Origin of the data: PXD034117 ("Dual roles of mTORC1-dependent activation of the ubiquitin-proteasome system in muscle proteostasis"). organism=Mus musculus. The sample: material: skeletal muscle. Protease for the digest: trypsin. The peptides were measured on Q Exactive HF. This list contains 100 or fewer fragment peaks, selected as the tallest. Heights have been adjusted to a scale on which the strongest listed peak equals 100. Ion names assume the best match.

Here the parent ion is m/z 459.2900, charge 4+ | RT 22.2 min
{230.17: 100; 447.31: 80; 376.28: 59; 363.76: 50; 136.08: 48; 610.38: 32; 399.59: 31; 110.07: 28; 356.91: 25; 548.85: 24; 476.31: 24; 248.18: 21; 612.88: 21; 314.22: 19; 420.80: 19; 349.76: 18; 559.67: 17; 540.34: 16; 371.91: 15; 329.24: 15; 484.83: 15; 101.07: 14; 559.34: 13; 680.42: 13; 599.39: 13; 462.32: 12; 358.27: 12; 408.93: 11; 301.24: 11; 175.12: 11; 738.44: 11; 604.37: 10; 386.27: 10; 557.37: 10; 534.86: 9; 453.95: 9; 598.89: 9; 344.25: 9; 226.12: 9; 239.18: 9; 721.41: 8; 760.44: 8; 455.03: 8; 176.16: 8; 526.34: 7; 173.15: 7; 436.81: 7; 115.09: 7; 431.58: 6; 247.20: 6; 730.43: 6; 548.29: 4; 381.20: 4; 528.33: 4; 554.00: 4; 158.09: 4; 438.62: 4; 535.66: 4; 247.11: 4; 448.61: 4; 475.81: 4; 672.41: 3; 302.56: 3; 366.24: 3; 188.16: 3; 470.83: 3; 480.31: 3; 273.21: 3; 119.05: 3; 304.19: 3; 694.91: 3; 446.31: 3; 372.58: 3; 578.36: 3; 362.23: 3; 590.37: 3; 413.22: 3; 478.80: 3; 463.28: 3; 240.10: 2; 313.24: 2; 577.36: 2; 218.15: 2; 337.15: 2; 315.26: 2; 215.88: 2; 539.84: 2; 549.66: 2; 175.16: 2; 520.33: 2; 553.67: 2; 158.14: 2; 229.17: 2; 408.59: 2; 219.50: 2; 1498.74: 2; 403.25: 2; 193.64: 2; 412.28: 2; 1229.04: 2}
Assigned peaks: 376.28 = y1, 447.31 = y2, 610.38 = y3, 738.44 = y4, 386.27 = b1, 193.64 = b1²⁺, 420.80 = b3²⁺, 484.83 = b4²⁺, 548.85 = b5²⁺, 366.24 = b5³⁺, 612.88 = b6²⁺, 408.93 = b6³⁺, 463.28 = b7³⁺, 721.41 = y4-NH3, 363.76 = b2-NH3²⁺, 412.28 = b3-NH3²⁺, 476.31 = b4-NH3²⁺, 540.34 = b5-NH3²⁺, 604.37 = b6-NH3²⁺, 455.03 = precursor-NH3⁴⁺, 226.12 = int(PQ), 101.07 = immonium Q, 136.08 = immonium Y, 230.17 = intact tag
Sequence: [+229.1629]-RK[+229.1629]PQQQYAK[+229.1629] 0.99
Modified residues: a TMT 6/10/11-plex tag on the N-terminus, a TMT 6/10/11-plex tag on K2 and a TMT 6/10/11-plex tag on K9 | Elemental formula: C74[13C]12H143N20[15N]3O20 | Theoretical neutral mass: 1833.1193 Da | Precursor mass error: +6.3 ppm | Intensity explained: 53% | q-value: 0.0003 | Source protein: Thioredoxin-related transmembrane protein 1 (Tmx1, Q8VBT0) | Location: 212-220 | Protein's organism: Mus musculus | Neutral mass: 1833.131 Da | Stretches of unproven order: K2-P3